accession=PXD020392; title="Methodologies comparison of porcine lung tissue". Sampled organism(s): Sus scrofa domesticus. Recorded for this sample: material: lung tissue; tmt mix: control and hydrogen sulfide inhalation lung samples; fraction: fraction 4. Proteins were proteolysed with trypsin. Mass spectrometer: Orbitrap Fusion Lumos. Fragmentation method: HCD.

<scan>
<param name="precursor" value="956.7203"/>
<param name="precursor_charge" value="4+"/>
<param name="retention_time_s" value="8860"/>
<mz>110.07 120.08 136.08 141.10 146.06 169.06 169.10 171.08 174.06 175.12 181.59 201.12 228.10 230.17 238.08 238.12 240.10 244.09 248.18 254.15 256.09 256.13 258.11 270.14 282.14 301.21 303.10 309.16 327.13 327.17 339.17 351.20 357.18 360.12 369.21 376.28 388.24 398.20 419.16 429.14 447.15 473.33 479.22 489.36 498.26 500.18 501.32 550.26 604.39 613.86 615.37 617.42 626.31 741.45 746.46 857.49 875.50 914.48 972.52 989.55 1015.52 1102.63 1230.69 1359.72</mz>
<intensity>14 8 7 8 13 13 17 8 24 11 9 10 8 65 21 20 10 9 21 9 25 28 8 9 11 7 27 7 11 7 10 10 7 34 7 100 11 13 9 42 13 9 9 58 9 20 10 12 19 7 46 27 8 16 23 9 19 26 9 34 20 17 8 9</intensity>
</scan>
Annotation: 141.10 = int. PA-28, 146.06 = a1, 169.10 = int. PA, 174.06 = b1, 201.12 = int. TV, 230.17 = whole tag, 238.12 = int. PAS-18, 240.10 = int. EQ-18, 244.09 = int. NE, 256.13 = int. PAS, 258.11 = int. EQ, 270.14 = int. TPA, 303.10 = b2, 327.17 = int. PASA, 339.17 = int. LNE-18, 357.18 = int. LNE, 360.12 = b3, 369.21 = int. VATP, 376.28 = y1, 398.20 = int. PASAA, 419.16 = a4, 429.14 = b4-18, 447.15 = b4, 489.36 = y2, 498.26 = int. PASLE, 500.18 = b5-18, 617.42 = y3, 626.31 = int. PASLEQ, 746.46 = y4, 857.49 = y5-18, 875.50 = y5, 972.52 = y6-17, 989.55 = y6, 1102.63 = y7, 1230.69 = y8, 1359.72 = y9
Putative peptide: (ac)-MEGSASTPASAASTATSSSTVATPASLEQLNEEQIK(tmt)
Assignment confidence: 90%
Error: +0.0 ppm; Matched intensity: 66%; Bonds covered: 13 of 35; From protein: Ribosomal L1 domain-containing protein 1 (RSL1D1, A0A0B8RSA8); Neutral mass: 3822.852 Da; Order taken from the database: A5-L27
Looks chimeric with: (tmt)-ASLNPSDTPPSIVNEDFLHDLK(tmt), 3+, precursor 956.51. Ions: 388.24 = b2, 501.32 = b3, 604.39 = y3, 615.37 = b4, 741.45 = y4, 914.48 = b7, 1015.52 = b8